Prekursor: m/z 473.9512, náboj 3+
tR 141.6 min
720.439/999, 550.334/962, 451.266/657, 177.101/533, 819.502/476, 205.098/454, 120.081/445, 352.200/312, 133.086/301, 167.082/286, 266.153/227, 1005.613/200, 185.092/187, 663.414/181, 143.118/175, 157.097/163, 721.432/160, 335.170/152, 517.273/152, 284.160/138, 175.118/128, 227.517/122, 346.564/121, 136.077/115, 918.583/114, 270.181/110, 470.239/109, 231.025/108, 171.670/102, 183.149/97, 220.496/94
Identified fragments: 352.20 [y2 +YR[Methyl]], 451.27 [y3 +V], 550.33 [y4 +V], 663.41 [y5 +I], 720.44 [y6 +G], 819.50 [y7 +V], 918.58 [y8 +V], 1005.61 [y9 +S], 205.10 [b2 +GF], 335.17 [y2-NH3], 177.10 [a2], 157.10 [internal VG], 167.08 [internal PS-H2O], 185.09 [internal PS], 270.18 [internal VGI], 284.16 [internal PSV], 120.08 [immonium F], 136.08 [immonium Y]
Call: GFLPSVVGIVVYR[Methyl]
How sure: possible

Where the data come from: Species: Saccharomyces cerevisiae. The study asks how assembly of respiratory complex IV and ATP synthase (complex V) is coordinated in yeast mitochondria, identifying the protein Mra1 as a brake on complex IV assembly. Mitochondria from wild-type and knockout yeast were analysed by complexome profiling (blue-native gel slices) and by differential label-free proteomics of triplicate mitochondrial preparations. The sample: material: mitochondria. Enzyme used for proteolysis: trypsin. Acquisition instrument: Orbitrap Exploris 480.